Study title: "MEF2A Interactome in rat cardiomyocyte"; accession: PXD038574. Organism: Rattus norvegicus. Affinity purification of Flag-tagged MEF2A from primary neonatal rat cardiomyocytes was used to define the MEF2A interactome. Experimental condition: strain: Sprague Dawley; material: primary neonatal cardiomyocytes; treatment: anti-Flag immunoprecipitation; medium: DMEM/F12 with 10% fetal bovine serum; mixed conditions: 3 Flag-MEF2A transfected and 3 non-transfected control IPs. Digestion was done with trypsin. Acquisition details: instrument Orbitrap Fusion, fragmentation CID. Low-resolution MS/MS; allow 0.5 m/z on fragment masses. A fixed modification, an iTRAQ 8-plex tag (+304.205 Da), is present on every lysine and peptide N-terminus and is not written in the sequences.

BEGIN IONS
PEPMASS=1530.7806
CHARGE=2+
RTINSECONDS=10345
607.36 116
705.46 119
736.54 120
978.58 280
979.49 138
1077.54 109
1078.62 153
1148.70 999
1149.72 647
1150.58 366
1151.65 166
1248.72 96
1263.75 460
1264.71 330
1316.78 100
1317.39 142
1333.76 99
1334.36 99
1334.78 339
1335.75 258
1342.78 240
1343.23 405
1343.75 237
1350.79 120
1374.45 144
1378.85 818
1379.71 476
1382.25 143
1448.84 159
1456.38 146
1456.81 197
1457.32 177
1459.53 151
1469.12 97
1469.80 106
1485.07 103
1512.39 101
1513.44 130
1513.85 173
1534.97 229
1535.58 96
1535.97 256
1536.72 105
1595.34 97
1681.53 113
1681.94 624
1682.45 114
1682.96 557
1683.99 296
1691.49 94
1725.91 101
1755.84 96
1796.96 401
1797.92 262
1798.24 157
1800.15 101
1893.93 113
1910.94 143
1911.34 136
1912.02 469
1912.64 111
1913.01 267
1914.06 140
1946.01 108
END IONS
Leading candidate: APSYGAGELLDFSLADAVNQ[Deamidated]EFLATR
Probability correct: 0.60
Lower-ranked matches: APSYGAGELLDFSLADAVN[Deamidated]QEFLATR, 0.30
From protein: Desmin (Des, P48675)
Observed mass: 3059.547 Da
Annotated peaks under the best match: y5 at 607.36; b4-H2O at 705.46; y6 at 736.54; y9 at 1078.62; y10 at 1149.72; y10 M+1 at 1150.58; b10 at 1263.75; y11 at 1264.71; y25-H2O++ at 1334.36; y12 at 1335.75; y25++ at 1343.23; a11 at 1350.79; b11 at 1378.85; b11 M+1 at 1379.71; y13 at 1448.84; y14 at 1535.97; y15 at 1682.96; y15 M+1 at 1683.99; b14 at 1725.91; b15 at 1796.96; y16 at 1797.92; y17 at 1910.94; b16 at 1912.02